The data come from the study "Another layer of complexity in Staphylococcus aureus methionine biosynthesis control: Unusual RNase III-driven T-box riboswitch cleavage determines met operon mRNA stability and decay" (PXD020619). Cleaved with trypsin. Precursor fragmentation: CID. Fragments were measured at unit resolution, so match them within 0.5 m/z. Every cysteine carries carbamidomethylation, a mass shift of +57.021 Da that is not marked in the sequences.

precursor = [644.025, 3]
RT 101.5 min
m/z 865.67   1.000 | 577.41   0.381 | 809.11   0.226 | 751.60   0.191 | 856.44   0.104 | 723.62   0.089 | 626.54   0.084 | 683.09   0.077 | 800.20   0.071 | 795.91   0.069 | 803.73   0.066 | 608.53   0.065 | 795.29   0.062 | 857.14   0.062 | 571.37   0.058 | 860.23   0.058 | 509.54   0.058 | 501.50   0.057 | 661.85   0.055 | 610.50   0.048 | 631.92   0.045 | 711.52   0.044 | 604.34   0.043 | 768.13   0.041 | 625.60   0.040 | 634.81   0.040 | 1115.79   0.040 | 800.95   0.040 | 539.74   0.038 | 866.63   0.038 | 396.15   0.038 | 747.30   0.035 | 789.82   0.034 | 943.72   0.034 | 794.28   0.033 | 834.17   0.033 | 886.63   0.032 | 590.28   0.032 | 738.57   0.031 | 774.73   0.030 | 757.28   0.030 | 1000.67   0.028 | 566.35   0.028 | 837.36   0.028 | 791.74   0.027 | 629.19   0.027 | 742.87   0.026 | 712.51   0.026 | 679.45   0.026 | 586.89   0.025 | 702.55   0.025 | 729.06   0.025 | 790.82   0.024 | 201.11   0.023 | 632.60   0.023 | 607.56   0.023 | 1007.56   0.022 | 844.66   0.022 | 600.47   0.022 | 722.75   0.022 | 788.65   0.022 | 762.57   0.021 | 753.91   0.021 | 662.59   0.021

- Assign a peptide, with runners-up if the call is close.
  TVLDHLK[+8.0142]DGGYDVIAIGK[+8.0142], 0.99

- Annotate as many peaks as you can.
  509.54 -> y5, 608.53 -> y6, 723.62 -> y7, 886.63 -> y8, 943.72 -> y9, 1000.67 -> y10, 1115.79 -> y11, 626.54 -> y12^2+, 683.09 -> y13^2+, 751.60 -> y14^2+, 809.11 -> y15^2+, 865.67 -> y16^2+, 577.41 -> y16^3+, 201.11 -> b2, 566.35 -> b5, 679.45 -> b6, 711.52 -> b13^2+, 768.13 -> b14^2+, 803.73 -> b15^2+, 860.23 -> b16^2+, 856.44 -> y16-18^2+

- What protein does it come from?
  Phosphopentomutase (deoB, A6QDC3), residues 223 to 240.

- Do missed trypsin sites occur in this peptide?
  The peptide contains none.

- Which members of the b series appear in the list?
  b2, b5, b6, b13, b14, b15 and b16.